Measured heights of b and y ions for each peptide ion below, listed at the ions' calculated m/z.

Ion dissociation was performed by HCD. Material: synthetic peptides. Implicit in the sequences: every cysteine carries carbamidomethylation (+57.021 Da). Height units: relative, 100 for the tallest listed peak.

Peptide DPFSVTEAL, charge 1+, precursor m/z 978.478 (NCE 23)
213.087	2	b2
360.155	7	b3
433.229	4	y4
447.187	14	b4
532.298	5	y5
546.256	23	b5
619.330	7	y6
647.304	36	b6
766.398	2	y7
776.346	54	b7
847.383	100	b8
863.451	1	y8

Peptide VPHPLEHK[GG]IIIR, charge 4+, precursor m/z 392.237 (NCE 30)
175.119	11	y1
197.128	3	b2
288.203	8	y2
401.287	13	y3
447.288	10	y6(2+)
457.274	14	y10(3+)
489.625	8	y11(3+)
511.809	5	y7(2+)
514.371	16	y4
568.351	8	y8(2+)
616.877	100	y9(2+)
685.407	4	y10(2+)
756.509	11	y5
893.568	8	y6
1022.611	9	y7

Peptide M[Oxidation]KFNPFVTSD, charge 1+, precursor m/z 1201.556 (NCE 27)
276.138	15	b2
421.193	4	y4
423.206	16	b3
537.249	56	b4
634.302	7	b5
665.314	98	y6
779.357	24	y7
781.370	30	b6
880.439	100	b7
926.425	6	y8
981.486	35	b8
1068.518	16	b9

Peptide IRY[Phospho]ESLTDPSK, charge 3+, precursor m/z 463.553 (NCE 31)
147.113	11	y1
234.145	17	y2
257.115	1	b3(2+)
270.192	4	b2
321.636	7	b4(2+)
330.682	2	y6(2+)
331.198	100	y3
365.152	9	b5(2+)
446.225	13	y4
472.218	3	b7(2+)
513.222	9	b3
547.272	41	y5
638.284	3	y10(2+)
642.265	15	b4
660.356	8	y6
729.297	45	b5
747.388	6	y7
842.381	9	b6
1058.455	2	b8

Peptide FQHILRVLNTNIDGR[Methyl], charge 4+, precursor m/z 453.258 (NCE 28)
189.135	7	y1
237.637	2	y4(2+)
246.156	81	y2
276.134	12	b2
361.183	100	y3
374.557	3	b9(3+)
398.235	12	b6(2+)
413.193	16	b3
447.769	18	b7(2+)
474.267	28	y4
504.311	17	b8(2+)
512.299	2	y13(3+)
526.277	5	b4
561.333	42	b9(2+)
588.310	6	y5
611.856	21	b10(2+)
639.361	2	b5
668.878	11	b11(2+)
795.462	1	b6
894.531	3	b7
1007.615	4	b8
1121.658	2	b9

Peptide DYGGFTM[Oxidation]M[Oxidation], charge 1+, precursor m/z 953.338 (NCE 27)
166.053	9	y1
279.098	3	b2
313.089	99	y2
336.119	3	b3
393.140	11	b4
414.136	100	y3
540.209	8	b5
561.205	17	y4
618.226	9	y5
641.257	15	b6
675.248	28	y6
788.292	10	b7
838.311	3	y7

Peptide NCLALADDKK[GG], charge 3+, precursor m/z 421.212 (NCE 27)
252.642	5	y3(2+)
261.156	18	y1
275.081	77	b2
310.156	2	y4(2+)
345.674	11	y5(2+)
388.165	55	b3
389.251	19	y2
437.735	8	y7(2+)
459.202	63	b4
494.277	3	y8(2+)
504.278	25	y3
572.286	19	b5
574.292	20	y9(2+)
619.305	62	y4
690.342	100	y5
803.426	30	y6
874.463	20	y7

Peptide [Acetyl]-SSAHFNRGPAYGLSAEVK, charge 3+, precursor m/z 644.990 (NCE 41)
147.113	100	y1
217.082	7	b2
246.181	47	y2
288.119	19	b3
375.224	3	y3
421.699	7	b7(2+)
425.178	42	b4
446.261	4	y4
450.210	22	b8(2+)
498.736	11	b9(2+)
533.293	5	y5
534.255	40	b10(2+)
572.246	8	b5
615.786	15	b11(2+)
644.297	37	b12(2+)
686.289	4	b6
700.839	5	b13(2+)
703.398	2	y7
744.355	4	b14(2+)
754.896	1	y14(2+)
823.426	2	y15(2+)
842.390	5	b7
866.462	2	y8
899.412	8	b8
1067.502	5	b10
1230.565	1	b11
1287.587	8	b12

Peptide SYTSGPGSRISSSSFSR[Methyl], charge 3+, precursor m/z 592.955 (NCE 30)
189.135	1	y1
251.103	14	b2
352.150	4	b3
564.294	2	y10(2+)
592.805	7	y11(2+)
641.331	32	y12(2+)
669.842	38	y13(2+)
684.331	1	y6
713.358	53	y14(2+)
763.882	100	y15(2+)
771.363	2	y7
845.413	1	y16(2+)

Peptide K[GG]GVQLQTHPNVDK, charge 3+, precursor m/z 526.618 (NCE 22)
147.113	3	y1
300.167	1	b2
399.235	2	b3
503.775	4	b8(2+)
526.280	11	y9(2+)
527.294	100	b4
572.304	5	y5
590.309	2	y10(2+)
639.844	4	y11(2+)
658.857	1	b11(2+)
668.354	3	y12(2+)
716.371	7	b12(2+)
810.410	1	y7

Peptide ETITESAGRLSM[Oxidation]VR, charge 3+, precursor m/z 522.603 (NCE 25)
231.098	7	b2
417.734	6	y7(2+)
453.253	7	y8(2+)
496.769	43	y9(2+)
561.290	47	y10(2+)
611.814	100	y11(2+)
668.356	32	y12(2+)
718.880	3	y13(2+)

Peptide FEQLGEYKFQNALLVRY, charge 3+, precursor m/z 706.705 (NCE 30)
277.118	65	b2
338.182	24	y2
405.177	77	b3
437.251	26	y3
518.261	11	b4
550.335	45	y4
626.364	22	y10(2+)
663.419	40	y5
707.896	38	y11(2+)
734.456	26	y6
772.417	5	y12(2+)
800.928	100	y13(2+)
848.499	33	y7
857.470	56	y14(2+)
921.499	30	y15(2+)
976.557	28	y8
986.020	9	y16(2+)
1123.626	43	y9
1251.721	6	y10